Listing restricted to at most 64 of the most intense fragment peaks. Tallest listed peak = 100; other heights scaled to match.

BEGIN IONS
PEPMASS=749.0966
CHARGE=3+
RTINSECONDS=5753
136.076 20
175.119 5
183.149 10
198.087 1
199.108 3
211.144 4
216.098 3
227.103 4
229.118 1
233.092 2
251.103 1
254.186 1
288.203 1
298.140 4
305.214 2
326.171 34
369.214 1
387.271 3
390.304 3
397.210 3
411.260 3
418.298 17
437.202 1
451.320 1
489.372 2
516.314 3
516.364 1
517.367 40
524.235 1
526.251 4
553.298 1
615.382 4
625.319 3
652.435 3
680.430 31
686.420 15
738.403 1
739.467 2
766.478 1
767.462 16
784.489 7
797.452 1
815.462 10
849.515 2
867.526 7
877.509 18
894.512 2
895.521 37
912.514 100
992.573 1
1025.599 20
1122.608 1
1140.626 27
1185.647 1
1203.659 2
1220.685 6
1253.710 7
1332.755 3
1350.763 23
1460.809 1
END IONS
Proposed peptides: {"[TMTpro]-LVYSQPLDLPEAVEVIR": "confident, 99%"}
Mods: a TMTpro tag on the N-terminus
Molecular formula: C97[13C]7H170N22[15N]2O30
Calculated mass: 2244.2690 Da
Error: -0.5 ppm
Explained intensity: 96%
Taxon: Rattus norvegicus
Observed mass: 2244.268 Da
Labelled peaks: 175.119 [y1], 288.203 [y2], 387.271 [y3], 516.314 [y4], 615.382 [y5], 686.420 [y6], 815.462 [y7], 912.514 [y8], 1025.599 [y9], 1140.626 [y10], 1253.710 [y11], 1350.763 [y12], 418.298 [b1], 517.367 [b2], 680.430 [b3], 767.462 [b4], 895.521 [b5], 992.573 [b6], 1220.685 [b8], 797.452 [y7-H2O], 894.512 [y8-H2O], 1122.608 [y10-H2O], 1332.755 [y12-H2O], 1460.809 [y13-H2O], 877.509 [b5-H2O], 1203.659 [b8-NH3], 390.304 [a1], 489.372 [a2], 652.435 [a3], 739.467 [a4], 867.526 [a5], 183.149 [PL-CO internal], 198.087 [SQ-H2O internal], 199.108 [PE-CO internal], 211.144 [PL internal], 216.098 [SQ internal], 227.103 [PE internal], 229.118 [LD internal], 233.092 [YS-H2O internal], 251.103 [YS internal], 298.140 [PEA internal], 326.171 [PLD internal], 397.210 [PEAV internal], 526.251 [PEAVE internal], 625.319 [PEAVEV internal], 136.076 [immonium Y], 305.214 [whole tag]

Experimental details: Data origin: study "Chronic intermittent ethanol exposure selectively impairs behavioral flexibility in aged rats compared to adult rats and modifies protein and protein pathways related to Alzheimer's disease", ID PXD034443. The sample was prepared from Rattus norvegicus. Sample details: material: hippocampus; time: aged (70 weeks old at start); tmt mix: ethanol gavage and water gavage rats; fraction: 2. Proteins were cut into peptides with trypsin. Recorded on Q Exactive HF.